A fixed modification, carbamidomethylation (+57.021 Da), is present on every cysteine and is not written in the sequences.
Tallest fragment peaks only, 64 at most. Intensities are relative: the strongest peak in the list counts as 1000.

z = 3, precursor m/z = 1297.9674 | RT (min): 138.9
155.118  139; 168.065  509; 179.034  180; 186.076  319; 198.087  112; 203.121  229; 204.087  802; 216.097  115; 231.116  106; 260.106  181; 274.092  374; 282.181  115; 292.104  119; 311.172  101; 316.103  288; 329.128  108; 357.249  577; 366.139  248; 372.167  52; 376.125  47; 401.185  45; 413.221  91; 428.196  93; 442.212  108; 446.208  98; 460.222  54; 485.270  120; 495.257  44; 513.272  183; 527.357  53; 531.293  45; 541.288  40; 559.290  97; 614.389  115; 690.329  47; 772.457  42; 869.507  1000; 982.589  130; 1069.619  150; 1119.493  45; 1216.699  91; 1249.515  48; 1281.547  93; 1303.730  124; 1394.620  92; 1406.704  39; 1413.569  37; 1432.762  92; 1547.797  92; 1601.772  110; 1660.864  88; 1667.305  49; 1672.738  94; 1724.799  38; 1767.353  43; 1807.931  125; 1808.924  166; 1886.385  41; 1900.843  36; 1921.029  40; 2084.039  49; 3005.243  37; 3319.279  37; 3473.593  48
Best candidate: VMQSLMSSTDN[Deamidated]ELYAHYIFLDESFSLPSASGLPLK
Match confidence: very likely
Runners-up: nothing close
Mods: deamidation on N11 | Formula: C175H267N39O57S2 | Matched intensity: 49% | Backbone bonds with an ion: 20 of 34 | Species: Salmo salar | Measured neutral mass: 3890.880 Da | Order taken from the database: V1-M2, S7-D10, N11-Y17, S28-A29, G31-L32, P33-K35
Fragment ions:
155.118  139 "?"; 168.065  509 "?"; 179.034  180 "?"; 186.076  319 "?"; 198.087  112 "internal QS-H2O"; 203.121  229 "a2"; 204.087  802 "?"; 216.097  115 "internal QS"; 231.116  106 "b2"; 260.106  181 "internal MQ"; 274.092  374 "?"; 282.181  115 "?"; 292.104  119 "?"; 311.172  101 "?"; 316.103  288 "?"; 329.128  108 "?"; 357.249  577 "y3"; 366.139  248 "?"; 372.167  52 "internal YAH"; 376.125  47 "?"; 401.185  45 "?"; 413.221  91 "?"; 428.196  93 "b4-H2O"; 442.212  108 "?"; 446.208  98 "b4"; 460.222  54 "internal MQSL"; 485.270  120 "?"; 495.257  44 "?"; 513.272  183 "?"; 527.357  53 "y5"; 531.293  45 "a5"; 541.288  40 "b5-H2O"; 559.290  97 "b5"; 614.389  115 "y6"; 690.329  47 "b6"; 772.457  42 "y8"; 869.507  1000 "y9"; 982.589  130 "y10"; 1069.619  150 "y11"; 1119.493  45 "?"; 1216.699  91 "y12"; 1249.515  48 "?"; 1281.547  93 "?"; 1303.730  124 "y13"; 1394.620  92 "?"; 1406.704  39 "y25++"; 1413.569  37 "?"; 1432.762  92 "y14"; 1547.797  92 "y15"; 1601.772  110 "y29++"; 1660.864  88 "y16"; 1667.305  49 "y30++"; 1672.738  94 "?"; 1724.799  38 "?"; 1767.353  43 "y32++"; 1807.931  125 "y17"; 1808.924  166 "y17 isotope"; 1886.385  41 "?"; 1900.843  36 "?"; 1921.029  40 "y18"; 2084.039  49 "?"; 3005.243  37 "?"; 3319.279  37 "?"; 3473.593  48 "?"

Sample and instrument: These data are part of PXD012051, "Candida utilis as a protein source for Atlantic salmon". The sample was taken from Salmo salar. Sample conditions: material: blood plasma. The sample was digested using trypsin. Note that the instrument was Q Exactive.